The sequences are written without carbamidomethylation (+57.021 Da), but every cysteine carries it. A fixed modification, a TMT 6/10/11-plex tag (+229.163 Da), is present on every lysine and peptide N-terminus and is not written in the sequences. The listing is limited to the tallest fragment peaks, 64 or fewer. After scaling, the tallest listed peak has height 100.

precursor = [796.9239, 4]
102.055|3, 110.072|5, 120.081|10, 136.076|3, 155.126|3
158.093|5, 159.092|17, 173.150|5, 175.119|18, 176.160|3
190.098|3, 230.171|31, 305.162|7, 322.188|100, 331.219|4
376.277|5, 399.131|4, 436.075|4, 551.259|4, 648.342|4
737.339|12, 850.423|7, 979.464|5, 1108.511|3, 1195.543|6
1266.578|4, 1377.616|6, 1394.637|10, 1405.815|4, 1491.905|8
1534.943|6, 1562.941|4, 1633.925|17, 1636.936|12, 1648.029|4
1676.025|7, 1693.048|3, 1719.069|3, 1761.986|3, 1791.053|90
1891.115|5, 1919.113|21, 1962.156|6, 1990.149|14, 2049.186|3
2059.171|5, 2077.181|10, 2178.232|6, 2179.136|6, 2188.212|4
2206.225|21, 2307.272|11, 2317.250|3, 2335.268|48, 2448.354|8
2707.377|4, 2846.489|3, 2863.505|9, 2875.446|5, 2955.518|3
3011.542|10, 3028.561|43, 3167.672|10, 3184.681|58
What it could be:
1. TTSEEKKALDQASEEIWNDFR: high, 99%
PTMs: only the fixed ones
Explained intensity: 79%
Cleavages seen: 15 of 20
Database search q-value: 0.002
Taxon: Homo sapiens
Identified fragments:
102.055|3 immonium E, 110.072|5 n/a, 120.081|10 immonium F, 136.076|3 n/a, 155.126|3 n/a
158.093|5 y1-NH3, 159.092|17 immonium W, 173.150|5 n/a, 175.119|18 y1, 176.160|3 n/a
190.098|3 n/a, 230.171|31 cleaved tag, 305.162|7 y2-NH3, 322.188|100 y2, 331.219|4 b1
376.277|5 n/a, 399.131|4 n/a, 436.075|4 n/a, 551.259|4 y4, 648.342|4 b4
737.339|12 y5, 850.423|7 y6, 979.464|5 y7, 1108.511|3 y8, 1195.543|6 y9
1266.578|4 y10, 1377.616|6 y11-NH3, 1394.637|10 y11, 1405.815|4 n/a, 1491.905|8 b7
1534.943|6 a8, 1562.941|4 b8, 1633.925|17 n/a, 1636.936|12 n/a, 1648.029|4 a9
1676.025|7 b9, 1693.048|3 n/a, 1719.069|3 n/a, 1761.986|3 n/a, 1791.053|90 b10
1891.115|5 a11, 1919.113|21 b11, 1962.156|6 a12, 1990.149|14 b12, 2049.186|3 a13
2059.171|5 b13-H2O, 2077.181|10 b13, 2178.232|6 a14, 2179.136|6 n/a, 2188.212|4 b14-H2O
2206.225|21 b14, 2307.272|11 a15, 2317.250|3 b15-H2O, 2335.268|48 b15, 2448.354|8 b16
2707.377|4 n/a, 2846.489|3 b19-NH3, 2863.505|9 b19, 2875.446|5 n/a, 2955.518|3 n/a
3011.542|10 n/a, 3028.561|43 n/a, 3167.672|10 n/a, 3184.681|58 parent

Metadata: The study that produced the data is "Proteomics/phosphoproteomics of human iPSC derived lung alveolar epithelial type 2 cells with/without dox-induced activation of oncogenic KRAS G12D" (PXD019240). Material from Homo sapiens was analysed. Sample details: strain: iPSC line with NKX2-1 GFP and SFTPC tdTomato reporters; material: iPSC-derived alveolar epithelial type 2 cells; genotype: doxycycline-inducible KRAS G12D in AAVS1; extract: whole proteome; tmt mix: doxycycline vs vehicle. The enzyme used for digestion was trypsin. Measured on Q Exactive HF-X. Note that fragments of known charge are reported as if singly charged.